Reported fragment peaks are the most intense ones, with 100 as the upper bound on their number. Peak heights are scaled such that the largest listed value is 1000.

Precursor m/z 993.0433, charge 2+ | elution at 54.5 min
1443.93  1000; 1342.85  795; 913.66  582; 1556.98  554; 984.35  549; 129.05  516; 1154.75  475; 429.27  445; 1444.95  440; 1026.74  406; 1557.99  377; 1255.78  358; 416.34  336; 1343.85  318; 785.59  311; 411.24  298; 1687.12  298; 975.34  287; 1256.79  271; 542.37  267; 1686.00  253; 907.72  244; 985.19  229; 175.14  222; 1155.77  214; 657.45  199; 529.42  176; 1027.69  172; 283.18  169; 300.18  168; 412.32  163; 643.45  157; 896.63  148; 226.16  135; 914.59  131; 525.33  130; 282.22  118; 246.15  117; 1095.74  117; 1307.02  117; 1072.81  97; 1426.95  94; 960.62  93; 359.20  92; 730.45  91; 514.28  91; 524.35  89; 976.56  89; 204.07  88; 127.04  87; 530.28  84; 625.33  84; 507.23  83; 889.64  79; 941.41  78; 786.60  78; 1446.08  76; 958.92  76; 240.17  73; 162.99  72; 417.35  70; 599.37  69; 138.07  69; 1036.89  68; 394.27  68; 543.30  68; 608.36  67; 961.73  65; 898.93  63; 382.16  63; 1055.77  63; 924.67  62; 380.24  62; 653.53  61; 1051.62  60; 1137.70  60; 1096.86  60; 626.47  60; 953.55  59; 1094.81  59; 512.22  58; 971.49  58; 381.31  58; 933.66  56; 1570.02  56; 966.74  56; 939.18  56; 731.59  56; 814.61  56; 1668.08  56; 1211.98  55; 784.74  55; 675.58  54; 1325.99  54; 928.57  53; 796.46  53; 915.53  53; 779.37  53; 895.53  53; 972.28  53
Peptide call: GNKELTSTQIQQQLGLAR (confident)
PTMs: none
Molecular formula: C83H145N27O29
Error: +1.0 ppm
Explained intensity: 72%
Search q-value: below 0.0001
Matched peaks: 175.14 y1, 246.15 y2, 282.22 b3-H2O, 283.18 b3-NH3, 300.18 b3, 359.20 y3, 411.24 b4-H2O, 416.34 y4, 417.35 y4 M+1, 429.27 b4, 514.28 a5 or y9²⁺, 524.35 b5-H2O, 525.33 b5-NH3, 529.42 y5, 542.37 b5, 543.30 b5 M+1, 625.33 b6-H2O, 643.45 b6, 657.45 y6, 730.45 b7, 731.59 b7 M+1, 785.59 y7, 786.60 y7 M+1, 814.61 b8-NH3, 895.53 y8-H2O, 896.63 y8-NH3, 907.72 y16²⁺, 913.66 y8, 914.59 y8 M+1, 984.35 precursor-H2O²⁺, 1026.74 y9, 1027.69 y9 M+1, 1137.70 y10-NH3, 1154.75 y10, 1155.77 y10 M+1, 1255.78 y11, 1256.79 y11 M+1, 1342.85 y12, 1343.85 y12 M+1, 1443.93 y13, 1444.95 y13 M+1, 1556.98 y14, 1557.99 y14 M+1, 1570.02 b14, 1668.08 y15-H2O, 1686.00 y15, 1687.12 y15 M+1

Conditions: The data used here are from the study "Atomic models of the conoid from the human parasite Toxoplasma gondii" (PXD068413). Biological source: Toxoplasma gondii. Proteolytic enzyme: trypsin. For these measurements the instrument was Orbitrap Eclipse. Fragments were measured at unit resolution, so match them within 0.5 m/z.